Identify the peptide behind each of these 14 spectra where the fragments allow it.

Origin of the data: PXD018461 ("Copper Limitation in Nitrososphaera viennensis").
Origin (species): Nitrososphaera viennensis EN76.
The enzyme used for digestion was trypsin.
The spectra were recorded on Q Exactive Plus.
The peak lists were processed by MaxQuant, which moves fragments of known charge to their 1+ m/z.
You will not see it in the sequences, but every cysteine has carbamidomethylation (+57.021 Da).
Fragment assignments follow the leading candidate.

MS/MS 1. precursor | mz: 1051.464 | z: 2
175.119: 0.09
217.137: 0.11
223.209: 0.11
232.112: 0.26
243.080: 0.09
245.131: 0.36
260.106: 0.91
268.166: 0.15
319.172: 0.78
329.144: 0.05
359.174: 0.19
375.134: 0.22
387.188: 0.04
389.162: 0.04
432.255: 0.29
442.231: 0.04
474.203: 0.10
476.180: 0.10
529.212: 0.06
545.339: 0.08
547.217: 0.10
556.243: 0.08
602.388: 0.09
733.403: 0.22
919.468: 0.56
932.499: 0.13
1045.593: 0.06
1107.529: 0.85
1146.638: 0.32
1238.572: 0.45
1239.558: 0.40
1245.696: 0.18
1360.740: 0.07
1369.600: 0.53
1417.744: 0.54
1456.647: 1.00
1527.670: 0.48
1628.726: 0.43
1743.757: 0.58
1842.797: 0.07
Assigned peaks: 175.119: y1, 319.172: y3, 432.255: y4, 545.339: y5, 733.403: y7, 919.468: y9, 1107.529: y11, 1238.572: y12, 1369.600: y13, 1456.647: y14, 1527.670: y15, 1628.726: y16, 1743.757: y17, 260.106: b2, 359.174: b3, 474.203: b4, 232.112: a2, 217.137: internal-ML-CO, 245.131: internal-ML, 375.134: internal-CVD, 387.188: internal-VDTA, 476.180: internal-CVDT
Match: VCVDTASMMGMGEGMLIGSR (99%)

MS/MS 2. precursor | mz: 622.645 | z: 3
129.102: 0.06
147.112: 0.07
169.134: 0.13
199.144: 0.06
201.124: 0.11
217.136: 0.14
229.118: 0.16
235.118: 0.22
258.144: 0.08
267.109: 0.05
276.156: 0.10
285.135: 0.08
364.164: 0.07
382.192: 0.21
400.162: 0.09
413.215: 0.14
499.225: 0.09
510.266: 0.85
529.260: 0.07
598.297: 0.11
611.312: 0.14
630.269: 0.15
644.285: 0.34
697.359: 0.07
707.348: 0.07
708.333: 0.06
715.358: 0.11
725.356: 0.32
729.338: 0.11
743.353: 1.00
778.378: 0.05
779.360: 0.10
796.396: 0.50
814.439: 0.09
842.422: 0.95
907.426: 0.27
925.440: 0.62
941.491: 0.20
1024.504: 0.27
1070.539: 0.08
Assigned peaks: 147.112: y1, 276.156: y2, 413.215: y3, 510.266: y4, 611.312: y5, 725.356: y6, 796.396: y7, 925.440: y8, 1024.504: y9, 382.192: b3, 529.260: b4, 644.285: b5, 743.353: b6, 842.422: b7, 941.491: b8, 1070.539: b9, 129.102: y1-H2O, 258.144: y2-H2O, 707.348: y6-H2O, 708.333: y6-NH3, 778.378: y7-H2O, 779.360: y7-NH3, 907.426: y8-H2O, 217.136: a2, 715.358: a6, 199.144: internal-VV, 201.124: internal-VE-CO, 229.118: internal-VE, 235.118: internal-PH, 267.109: internal-HE, 285.135: internal-HF, 364.164: internal-PHE, 400.162: internal-HFD
Match: IMHFDVVVEANTPHEK (99%)

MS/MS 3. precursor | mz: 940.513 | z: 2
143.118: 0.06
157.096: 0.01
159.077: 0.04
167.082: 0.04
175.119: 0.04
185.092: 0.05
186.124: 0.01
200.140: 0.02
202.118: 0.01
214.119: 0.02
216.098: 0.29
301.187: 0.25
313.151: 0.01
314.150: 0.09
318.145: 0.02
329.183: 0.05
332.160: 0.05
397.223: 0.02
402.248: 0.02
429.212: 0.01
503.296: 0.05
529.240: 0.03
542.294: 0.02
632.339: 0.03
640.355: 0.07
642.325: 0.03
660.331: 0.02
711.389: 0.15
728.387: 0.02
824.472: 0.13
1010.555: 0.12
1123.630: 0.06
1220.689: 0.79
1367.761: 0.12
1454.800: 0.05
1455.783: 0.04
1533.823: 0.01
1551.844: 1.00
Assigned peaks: 175.119: y1, 402.248: y3, 503.296: y4, 640.355: y5, 711.389: y6, 824.472: y7, 1010.555: y8, 1123.630: y9, 1220.689: y10, 1367.761: y11, 1454.800: y12, 1551.844: y13, 159.077: b2, 216.098: b3, 329.183: b4, 660.331: b7, 1533.823: y13-H2O, 642.325: b7-H2O, 301.187: a4, 632.339: a7, 157.096: internal-PS-CO, 167.082: internal-PS-H2O, 185.092: internal-PS, 314.150: internal-PSF-H2O, 332.160: internal-PSF, 397.223: internal-PLW, 429.212: internal-PSFP
Match: TGGIPSFPLWLAHTQVR (99%)

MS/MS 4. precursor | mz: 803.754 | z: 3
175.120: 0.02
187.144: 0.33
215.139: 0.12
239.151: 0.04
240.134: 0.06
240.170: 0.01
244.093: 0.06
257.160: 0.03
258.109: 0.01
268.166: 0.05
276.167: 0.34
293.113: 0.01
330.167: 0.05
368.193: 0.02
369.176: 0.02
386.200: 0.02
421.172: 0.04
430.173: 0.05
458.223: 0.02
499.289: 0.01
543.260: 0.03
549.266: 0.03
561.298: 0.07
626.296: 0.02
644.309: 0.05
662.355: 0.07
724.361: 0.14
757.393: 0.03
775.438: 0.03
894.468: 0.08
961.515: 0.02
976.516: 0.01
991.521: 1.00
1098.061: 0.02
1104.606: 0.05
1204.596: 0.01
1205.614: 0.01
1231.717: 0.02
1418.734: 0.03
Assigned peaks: 175.120: y1, 276.167: y2, 561.298: y5, 724.361: y6, 894.468: y8, 991.521: y9, 1104.606: y10, 976.516: y16++, 1098.061: y18++, 215.139: b2, 330.167: b3, 458.223: b4, 644.309: b5, 757.393: b6, 1418.734: b11, 626.296: b5-H2O, 187.144: a2, 244.093: internal-DQ, 257.160: internal-QK, 258.109: internal-EQ, 268.166: internal-IPG, 293.113: internal-YE, 421.172: internal-YEQ, 430.173: internal-DQW, 499.289: internal-EQKI, 543.260: internal-LDQW, 549.266: internal-YEQK
Match: TLDQWLYEQKIPGIYGIDTR (99%)

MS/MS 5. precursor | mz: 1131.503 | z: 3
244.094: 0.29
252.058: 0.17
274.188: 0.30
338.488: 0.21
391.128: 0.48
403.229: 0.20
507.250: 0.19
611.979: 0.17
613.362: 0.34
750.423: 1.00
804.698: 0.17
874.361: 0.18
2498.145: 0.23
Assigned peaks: 274.188: y2, 403.229: y3, 613.362: y5, 750.423: y6, 244.094: b2, 391.128: b3
Match: DQM(ox)TNNPEYVFFNGYVDQYWDHPLEVR (60%); other (40%)

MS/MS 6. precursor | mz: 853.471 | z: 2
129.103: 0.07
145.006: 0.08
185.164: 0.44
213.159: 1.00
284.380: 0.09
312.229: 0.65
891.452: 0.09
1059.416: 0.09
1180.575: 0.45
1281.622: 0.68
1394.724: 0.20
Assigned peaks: 891.452: y8, 1180.575: y11, 1281.622: y12, 1394.724: y13, 213.159: b2, 312.229: b3, 185.164: a2
Match: VIVLTTTSSSAKDIDR (90%)

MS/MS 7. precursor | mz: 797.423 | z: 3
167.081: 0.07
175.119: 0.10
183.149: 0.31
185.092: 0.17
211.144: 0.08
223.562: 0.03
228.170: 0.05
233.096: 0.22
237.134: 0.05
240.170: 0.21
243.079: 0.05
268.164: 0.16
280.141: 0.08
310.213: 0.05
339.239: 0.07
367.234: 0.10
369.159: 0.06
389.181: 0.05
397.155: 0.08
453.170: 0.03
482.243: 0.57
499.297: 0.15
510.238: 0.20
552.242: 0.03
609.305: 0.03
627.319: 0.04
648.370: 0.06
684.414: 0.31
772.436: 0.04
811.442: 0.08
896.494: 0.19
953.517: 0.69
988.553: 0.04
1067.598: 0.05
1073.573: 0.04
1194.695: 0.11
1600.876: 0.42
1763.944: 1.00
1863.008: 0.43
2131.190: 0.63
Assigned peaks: 175.119: y1, 499.297: y4, 684.414: y6, 896.494: y8, 953.517: y9, 1194.695: y11, 772.436: y14++, 1600.876: y15, 1763.944: y16, 1863.008: y17, 988.553: y18++, 627.319: b6, 243.079: b2-H2O, 397.155: b4-H2O, 510.238: b5-H2O, 609.305: b6-H2O, 233.096: a2, 183.149: internal-PI-CO, 211.144: internal-PI, 228.170: internal-VK, 268.164: internal-GPI, 310.213: internal-PIV, 367.234: internal-GPIV
Match: EMGPIVYGYSVKIGPDGKPQVR (99%)

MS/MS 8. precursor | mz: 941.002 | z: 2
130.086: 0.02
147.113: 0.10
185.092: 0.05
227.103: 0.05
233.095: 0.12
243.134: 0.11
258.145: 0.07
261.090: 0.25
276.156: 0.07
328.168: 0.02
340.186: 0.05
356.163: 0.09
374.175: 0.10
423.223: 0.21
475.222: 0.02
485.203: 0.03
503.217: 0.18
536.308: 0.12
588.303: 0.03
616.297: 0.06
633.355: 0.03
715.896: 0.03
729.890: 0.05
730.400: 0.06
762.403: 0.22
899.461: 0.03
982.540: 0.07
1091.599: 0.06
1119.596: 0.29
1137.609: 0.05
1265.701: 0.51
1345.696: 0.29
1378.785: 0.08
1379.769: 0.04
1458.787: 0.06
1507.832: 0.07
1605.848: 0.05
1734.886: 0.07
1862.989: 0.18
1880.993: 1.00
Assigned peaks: 147.113: y1, 276.156: y2, 423.223: y3, 536.308: y4, 762.403: y6, 899.461: y7, 1265.701: y10, 633.355: y10++, 1378.785: y11, 1507.832: y12, 261.090: b2, 374.175: b3, 503.217: b4, 616.297: b5, 982.540: b8, 1119.596: b9, 1345.696: b11, 1458.787: b12, 729.890: b12++, 1605.848: b13, 1734.886: b14, 130.086: y1-NH3, 258.145: y2-H2O, 356.163: b3-H2O, 485.203: b4-H2O, 233.095: a2, 475.222: a4, 588.303: a5, 1091.599: a9, 1880.993: precursor, 227.103: internal-PE, 243.134: internal-IE, 340.186: internal-ELP, 730.400: internal-PLRHPE
Match: EMIELPLRHPEIFEK (99%)

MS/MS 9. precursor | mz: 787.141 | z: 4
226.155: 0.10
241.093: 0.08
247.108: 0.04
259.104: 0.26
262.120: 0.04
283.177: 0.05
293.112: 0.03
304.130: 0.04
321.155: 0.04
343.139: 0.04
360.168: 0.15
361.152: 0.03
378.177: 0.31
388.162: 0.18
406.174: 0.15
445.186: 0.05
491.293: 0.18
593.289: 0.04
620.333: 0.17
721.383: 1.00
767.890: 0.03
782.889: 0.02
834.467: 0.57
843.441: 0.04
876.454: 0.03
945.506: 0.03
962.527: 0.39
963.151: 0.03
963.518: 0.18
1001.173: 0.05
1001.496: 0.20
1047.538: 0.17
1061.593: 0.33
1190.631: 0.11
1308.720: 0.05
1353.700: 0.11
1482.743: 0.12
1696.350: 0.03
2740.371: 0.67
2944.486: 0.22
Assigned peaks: 491.293: y4, 620.333: y5, 721.383: y6, 834.467: y7, 962.527: y8, 1061.593: y9, 1190.631: y10, 1353.700: y11, 1482.743: y12, 1047.538: y18++, 2740.371: y25, 963.151: y26+++, 2944.486: y27, 1001.173: y28+++, 259.104: b4, 406.174: b5, 945.506: y8-NH3, 241.093: b4-H2O, 388.162: b5-H2O, 445.186: b6-H2O, 378.177: a5, 782.889: precursor-NH3++++, 226.155: internal-PK, 262.120: internal-GGF, 283.177: internal-GPK, 293.112: internal-EY
Match: GSGGFGGSYGPKPVETGKEYEVQITETSRK (90%)

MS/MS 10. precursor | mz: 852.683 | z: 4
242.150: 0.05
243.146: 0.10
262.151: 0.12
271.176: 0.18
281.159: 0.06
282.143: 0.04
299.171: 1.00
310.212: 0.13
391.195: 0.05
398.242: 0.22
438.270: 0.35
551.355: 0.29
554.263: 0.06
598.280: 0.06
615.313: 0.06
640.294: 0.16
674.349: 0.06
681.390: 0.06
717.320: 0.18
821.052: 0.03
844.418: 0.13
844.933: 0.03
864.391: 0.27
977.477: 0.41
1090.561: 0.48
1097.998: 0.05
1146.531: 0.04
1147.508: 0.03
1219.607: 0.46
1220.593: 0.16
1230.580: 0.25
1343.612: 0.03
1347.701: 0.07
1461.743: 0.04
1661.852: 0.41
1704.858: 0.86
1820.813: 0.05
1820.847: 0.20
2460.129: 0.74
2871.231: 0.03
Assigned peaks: 681.390: y6, 1820.847: y16, 1146.531: y20++, 2460.129: y22, 1230.580: y22++, 299.171: b3, 398.242: b4, 281.159: b3-H2O, 282.143: b3-NH3, 271.176: a3, 310.212: internal-LVP, 438.270: internal-PVIQ, 551.355: internal-PVIQL, 640.294: internal-PAVEQD
Match: NALVPVIQLPAVEQDPDAYRDYGSDSKFTAK (60%); other (40%)

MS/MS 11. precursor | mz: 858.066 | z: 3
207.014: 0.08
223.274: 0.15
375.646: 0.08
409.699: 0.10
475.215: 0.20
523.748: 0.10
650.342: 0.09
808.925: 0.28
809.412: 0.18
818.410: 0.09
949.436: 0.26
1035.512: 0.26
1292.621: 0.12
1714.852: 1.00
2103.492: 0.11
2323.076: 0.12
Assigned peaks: 1035.512: y9, 1292.621: y12, 409.699: b7++, 949.436: b8, 475.215: b8++, 523.748: b9++
Match: SSIHHQQMPYAAGEGQQDLEFAK (60%); other (40%)

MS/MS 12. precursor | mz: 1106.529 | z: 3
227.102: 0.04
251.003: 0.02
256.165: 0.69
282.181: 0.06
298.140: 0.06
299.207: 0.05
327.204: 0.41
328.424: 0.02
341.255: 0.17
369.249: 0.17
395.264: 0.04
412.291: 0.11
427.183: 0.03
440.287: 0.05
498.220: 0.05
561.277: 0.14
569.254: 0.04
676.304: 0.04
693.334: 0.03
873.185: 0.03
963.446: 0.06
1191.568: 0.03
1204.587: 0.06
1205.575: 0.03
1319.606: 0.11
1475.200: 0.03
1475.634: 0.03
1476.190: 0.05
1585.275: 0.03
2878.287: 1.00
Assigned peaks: 561.277: y4, 676.304: y5, 1204.587: y10, 1319.606: y11, 2878.287: y27, 256.165: b3, 369.249: b4, 440.287: b5, 341.255: a4, 412.291: a5, 227.102: internal-PE, 282.181: internal-LAP, 298.140: internal-APE, 327.204: internal-AALA, 427.183: internal-PEAE, 498.220: internal-PEAEA, 569.254: internal-PEAEAA
Match: LAALAPEAEAAAGENADYAAKDLQGMVDWAER (90%)

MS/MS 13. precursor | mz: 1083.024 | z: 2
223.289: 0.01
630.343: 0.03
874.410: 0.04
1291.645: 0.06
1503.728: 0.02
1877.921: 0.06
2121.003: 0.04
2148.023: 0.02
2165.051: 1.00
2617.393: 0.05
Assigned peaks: 1291.645: y13, 1503.728: y15, 1877.921: y18, 874.410: b8, 2165.051: precursor
Match: TADRAFPDNNSGIIMASTGAR (60%); other (40%)

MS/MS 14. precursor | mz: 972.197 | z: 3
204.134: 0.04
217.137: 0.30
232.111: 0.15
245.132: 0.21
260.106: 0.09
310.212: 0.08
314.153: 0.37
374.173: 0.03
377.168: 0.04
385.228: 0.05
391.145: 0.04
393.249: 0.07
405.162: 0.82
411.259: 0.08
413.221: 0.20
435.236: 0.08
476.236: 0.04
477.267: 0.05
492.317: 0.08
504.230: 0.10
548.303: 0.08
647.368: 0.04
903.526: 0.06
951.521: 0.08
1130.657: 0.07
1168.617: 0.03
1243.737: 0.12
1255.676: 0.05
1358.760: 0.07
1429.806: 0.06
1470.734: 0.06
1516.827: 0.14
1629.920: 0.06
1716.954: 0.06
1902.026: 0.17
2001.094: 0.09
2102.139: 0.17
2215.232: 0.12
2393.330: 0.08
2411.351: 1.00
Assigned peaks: 204.134: y2, 477.267: y5, 548.303: y6, 647.368: y7, 903.526: y9, 1130.657: y12, 1243.737: y13, 1358.760: y14, 1429.806: y15, 1516.827: y16, 1629.920: y17, 1716.954: y18, 1902.026: y20, 951.521: y20++, 2001.094: y21, 2102.139: y22, 2215.232: y23, 2411.351: y25, 245.132: b2, 405.162: b3, 504.230: b4, 2393.330: y25-H2O, 217.137: a2, 377.168: a3, 476.236: a4, 232.111: internal-CV-CO, 260.106: internal-CV, 310.212: internal-PVL, 411.259: internal-PVLT
Match: MICVPVLTVGQSLSADLGAVKQVASSVGK (99%)